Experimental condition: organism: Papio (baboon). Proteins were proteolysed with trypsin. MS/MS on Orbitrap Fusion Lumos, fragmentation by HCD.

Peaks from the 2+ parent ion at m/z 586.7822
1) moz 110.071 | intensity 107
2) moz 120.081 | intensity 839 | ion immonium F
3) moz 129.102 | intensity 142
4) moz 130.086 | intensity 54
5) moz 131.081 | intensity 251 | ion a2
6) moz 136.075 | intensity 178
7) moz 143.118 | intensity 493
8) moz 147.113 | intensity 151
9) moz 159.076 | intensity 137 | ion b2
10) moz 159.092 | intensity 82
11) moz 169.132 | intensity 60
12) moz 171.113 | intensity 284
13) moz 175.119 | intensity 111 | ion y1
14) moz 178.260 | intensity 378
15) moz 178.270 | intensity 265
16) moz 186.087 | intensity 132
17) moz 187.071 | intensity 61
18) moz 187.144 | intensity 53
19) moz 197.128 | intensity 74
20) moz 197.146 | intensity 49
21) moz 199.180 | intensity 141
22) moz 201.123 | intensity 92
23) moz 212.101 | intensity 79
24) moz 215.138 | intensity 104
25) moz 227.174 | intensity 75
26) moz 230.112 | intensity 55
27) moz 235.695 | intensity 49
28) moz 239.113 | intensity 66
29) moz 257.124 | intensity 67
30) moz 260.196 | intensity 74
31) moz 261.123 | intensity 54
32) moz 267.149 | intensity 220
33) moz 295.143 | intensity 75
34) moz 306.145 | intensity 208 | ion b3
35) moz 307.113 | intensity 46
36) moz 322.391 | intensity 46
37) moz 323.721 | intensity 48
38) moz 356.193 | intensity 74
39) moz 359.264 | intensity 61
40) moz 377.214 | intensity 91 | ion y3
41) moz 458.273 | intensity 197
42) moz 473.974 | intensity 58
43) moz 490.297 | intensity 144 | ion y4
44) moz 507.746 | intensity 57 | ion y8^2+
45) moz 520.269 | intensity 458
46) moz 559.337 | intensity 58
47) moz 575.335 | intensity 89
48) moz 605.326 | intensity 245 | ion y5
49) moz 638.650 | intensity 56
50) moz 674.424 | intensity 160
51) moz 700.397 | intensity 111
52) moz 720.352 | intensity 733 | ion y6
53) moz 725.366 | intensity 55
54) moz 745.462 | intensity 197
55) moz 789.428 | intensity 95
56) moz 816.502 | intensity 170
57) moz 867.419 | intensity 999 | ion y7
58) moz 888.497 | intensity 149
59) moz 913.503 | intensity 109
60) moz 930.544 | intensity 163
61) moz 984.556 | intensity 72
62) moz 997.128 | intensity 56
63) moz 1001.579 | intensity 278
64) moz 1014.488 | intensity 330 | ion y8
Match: SAFFDDLTTR [very strong, 99%]
PTMs: none
Molecular formula: C52H77N13O18
Monoisotopic mass: 1171.5510 Da
Share of listed intensity explained: 39%
Backbone bonds with an ion: 7 of 9
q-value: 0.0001
Protein: Protein piccolo (PCLO, A0A8I5NH78)
Observed mass: 1171.550 Da